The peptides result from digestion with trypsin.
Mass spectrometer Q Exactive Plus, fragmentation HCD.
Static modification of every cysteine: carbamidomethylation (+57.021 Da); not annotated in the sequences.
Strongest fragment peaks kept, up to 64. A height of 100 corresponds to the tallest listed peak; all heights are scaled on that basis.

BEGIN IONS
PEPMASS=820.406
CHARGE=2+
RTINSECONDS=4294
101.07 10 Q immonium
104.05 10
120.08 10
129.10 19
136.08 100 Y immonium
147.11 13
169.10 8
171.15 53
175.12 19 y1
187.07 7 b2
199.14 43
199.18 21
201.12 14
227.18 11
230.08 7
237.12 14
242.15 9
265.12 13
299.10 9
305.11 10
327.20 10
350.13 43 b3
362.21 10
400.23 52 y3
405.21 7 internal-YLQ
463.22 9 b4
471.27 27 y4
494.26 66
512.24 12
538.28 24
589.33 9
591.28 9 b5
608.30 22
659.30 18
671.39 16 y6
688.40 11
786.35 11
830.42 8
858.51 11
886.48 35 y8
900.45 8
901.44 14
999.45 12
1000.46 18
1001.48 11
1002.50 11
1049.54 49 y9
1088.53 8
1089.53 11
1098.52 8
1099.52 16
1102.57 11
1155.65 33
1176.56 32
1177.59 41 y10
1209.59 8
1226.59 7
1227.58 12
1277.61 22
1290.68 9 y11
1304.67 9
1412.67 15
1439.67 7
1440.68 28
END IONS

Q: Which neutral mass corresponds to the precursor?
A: That works out to 1638.797 Da: (m/z − 1.00728) × 2.

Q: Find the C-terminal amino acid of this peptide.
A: R = arginine.

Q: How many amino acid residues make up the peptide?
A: 14 residues.

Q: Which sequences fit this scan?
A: DAYLQYSQSLAPQR (99%)
Further peaks fit a co-eluting peptide: VVYTSSTAAVFYSDK (2+, m/z 819.41): 147.11 is y1 | 199.14 is b2 | 362.21 is b3 | 512.24 is y4 | 659.30 is y5 | 900.45 is y8 | 1088.53 is y10 | 1439.67 is y13